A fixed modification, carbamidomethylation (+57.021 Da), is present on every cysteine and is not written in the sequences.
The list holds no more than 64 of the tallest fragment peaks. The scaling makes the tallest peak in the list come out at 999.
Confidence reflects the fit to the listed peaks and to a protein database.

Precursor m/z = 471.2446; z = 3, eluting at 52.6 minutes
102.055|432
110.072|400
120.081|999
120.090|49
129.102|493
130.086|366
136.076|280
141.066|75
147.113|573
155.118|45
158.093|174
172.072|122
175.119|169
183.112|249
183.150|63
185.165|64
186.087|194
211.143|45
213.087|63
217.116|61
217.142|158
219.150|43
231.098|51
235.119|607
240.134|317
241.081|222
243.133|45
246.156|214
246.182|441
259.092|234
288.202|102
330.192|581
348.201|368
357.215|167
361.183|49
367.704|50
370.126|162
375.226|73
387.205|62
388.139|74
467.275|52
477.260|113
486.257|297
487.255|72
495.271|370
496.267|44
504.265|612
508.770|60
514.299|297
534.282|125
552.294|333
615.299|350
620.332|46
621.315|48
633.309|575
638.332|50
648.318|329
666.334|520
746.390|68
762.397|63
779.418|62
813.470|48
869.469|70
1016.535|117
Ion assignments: 102.055 = E immonium | 110.072 = H immonium | 120.081 = F immonium | 129.102 = y1-H2O | 130.086 = y1-NH3 | 147.113 = y1 | 172.072 = int(GN) | 183.150 = int(PI-CO) | 211.143 = int(PI) | 231.098 = int(EE-CO) | 235.119 = b2 | 241.081 = int(EE-H2O) | 243.133 = int(LE) | 246.182 = y2 | 259.092 = int(EE) | 330.192 = b3-H2O | 348.201 = b3 | 357.215 = y3-H2O | 375.226 = y3 | 467.275 = a4 | 477.260 = b4-H2O | 486.257 = y4-H2O | 495.271 = b4 | 504.265 = y4 | 534.282 = b5-H2O | 552.294 = b5 | 615.299 = y5-H2O | 633.309 = y5 | 648.318 = b6-H2O | 666.334 = b6 | 746.390 = y6 | 762.397 = b7-NH3 | 779.418 = b7
Potential peptides:
1) HPIFGNLEEEVK: 99%
Chemical formula: C64H98N16O20
Calculated monoisotopic mass: 1410.7143 Da
Explained intensity: 74%
Cleavages seen: 10 of 11
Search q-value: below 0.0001
Organism: Streptococcus mutans
Precursor neutral mass: 1410.712 Da

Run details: Sample from Streptococcus mutans serotype C. Sample conditions: material: cytoplasmic membrane; medium: Terleckyj defined medium; genotype: srtA deletion. The protease used was trypsin. Recorded on Q Exactive HF.